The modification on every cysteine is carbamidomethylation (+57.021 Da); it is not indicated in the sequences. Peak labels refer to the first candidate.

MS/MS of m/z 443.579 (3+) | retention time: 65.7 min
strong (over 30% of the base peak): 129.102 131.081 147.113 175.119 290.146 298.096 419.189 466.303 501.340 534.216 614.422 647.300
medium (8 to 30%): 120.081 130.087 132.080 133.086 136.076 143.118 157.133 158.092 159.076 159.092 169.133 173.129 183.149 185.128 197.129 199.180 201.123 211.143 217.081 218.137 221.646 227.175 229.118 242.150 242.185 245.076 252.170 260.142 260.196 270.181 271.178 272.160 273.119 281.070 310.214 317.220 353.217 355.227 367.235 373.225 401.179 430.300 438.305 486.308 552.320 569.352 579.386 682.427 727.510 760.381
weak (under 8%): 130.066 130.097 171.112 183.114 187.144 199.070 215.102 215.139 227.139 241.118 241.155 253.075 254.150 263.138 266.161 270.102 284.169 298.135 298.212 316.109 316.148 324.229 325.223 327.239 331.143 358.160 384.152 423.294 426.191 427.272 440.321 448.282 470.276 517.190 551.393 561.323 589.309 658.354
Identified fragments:
y(1)-NH3: 158.092
y(1): 175.119
b(2): 260.142
y(2)-NH3: 273.119
y(2): 290.146
int. LPV: 310.214
int. LDE: 358.160
b(3): 373.225
y(3)-H2O: 401.179
y(3): 419.189
int. LPVL: 423.294
int. KLPV: 438.305
b(4): 470.276
y(4)-NH3: 517.190
y(4): 534.216
b(5)-NH3: 552.320
b(5): 569.352
y(5): 647.300
b(6): 682.427
y(6): 760.381
Ranked matches:
* MKLPVLLDEDR [98%]
Modified residues: none
Chemical formula: C58H101N15O18S
Monoisotopic mass: 1327.7170 Da
Intensity explained: 37%
Peptide ends: one end was not made by the enzyme
Order not shown by the fragments: M1-K2

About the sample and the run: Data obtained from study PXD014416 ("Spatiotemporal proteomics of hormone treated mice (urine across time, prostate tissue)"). Species sampled: Mus musculus. The sample: material: prostate; treatment: untreated; time: 8 weeks. The peptides come from proteins digested with trypsin. Acquired on Q Exactive with HCD.